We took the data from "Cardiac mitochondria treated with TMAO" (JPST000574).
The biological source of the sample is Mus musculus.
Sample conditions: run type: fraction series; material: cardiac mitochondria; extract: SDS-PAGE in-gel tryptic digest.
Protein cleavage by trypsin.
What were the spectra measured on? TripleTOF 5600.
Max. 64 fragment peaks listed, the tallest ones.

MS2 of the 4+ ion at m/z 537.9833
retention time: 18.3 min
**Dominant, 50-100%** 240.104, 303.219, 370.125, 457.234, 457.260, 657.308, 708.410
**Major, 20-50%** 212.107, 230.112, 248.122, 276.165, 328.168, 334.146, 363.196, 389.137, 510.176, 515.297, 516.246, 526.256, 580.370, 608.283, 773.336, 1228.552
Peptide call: LM(ox)DHGQSHPDDKDMYSTR (0.55); or LMDHGQSHPDDKDM(ox)YSTR (0.05)
Positional isomers that this scan does not fully resolve.
Observed mass: 2147.904 Da
Fragment annotation, assuming the first:
276.17	y(2)
363.20	y(3)
526.26	y(4)
657.31	y(5)